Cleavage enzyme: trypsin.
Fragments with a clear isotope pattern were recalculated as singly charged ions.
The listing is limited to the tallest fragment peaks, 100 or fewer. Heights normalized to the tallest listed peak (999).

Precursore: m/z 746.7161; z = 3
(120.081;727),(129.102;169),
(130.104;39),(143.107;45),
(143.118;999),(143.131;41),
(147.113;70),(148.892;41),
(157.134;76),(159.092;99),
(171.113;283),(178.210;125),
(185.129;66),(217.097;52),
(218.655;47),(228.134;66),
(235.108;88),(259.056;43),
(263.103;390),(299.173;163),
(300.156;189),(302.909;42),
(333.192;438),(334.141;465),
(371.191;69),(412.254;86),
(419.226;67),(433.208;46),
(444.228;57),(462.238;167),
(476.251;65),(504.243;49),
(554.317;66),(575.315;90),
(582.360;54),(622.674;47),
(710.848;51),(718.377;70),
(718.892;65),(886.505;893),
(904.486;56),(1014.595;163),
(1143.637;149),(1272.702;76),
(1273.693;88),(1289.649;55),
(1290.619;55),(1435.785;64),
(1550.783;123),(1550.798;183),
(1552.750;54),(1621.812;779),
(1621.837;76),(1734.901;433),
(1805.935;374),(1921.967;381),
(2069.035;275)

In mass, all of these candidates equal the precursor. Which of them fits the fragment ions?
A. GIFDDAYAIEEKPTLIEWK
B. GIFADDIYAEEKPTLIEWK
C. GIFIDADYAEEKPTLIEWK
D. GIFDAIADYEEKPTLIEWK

Answer D: GIFDAIADYEEKPTLIEWK. Matched b and y ion counts: 11 for A, 11 for B, 10 for C and 16 for D.

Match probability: 0.99
Fragment ions: immonium F 120.081, y1-H2O 129.102, y1-H2O isotope 130.104, a2 143.118, y1 147.113, int. AI-CO 157.134, immonium W 159.092, b2 171.113, int. AI 185.129, int. FD-CO 235.108, int. FD 263.103, int. DAI 300.156, y2 333.192, int. FDA 334.141, int. DAIA 371.191, b4 433.208, y3-H2O 444.228, y3 462.238, a5 476.251, b5 504.243, int. PTLIE 554.317, y4 575.315, y11++ 718.377, y7 886.505, y8 1014.595, y9 1143.637, y10 1272.702, y12 1550.783, y13 1621.812, y14 1734.901, y15 1805.935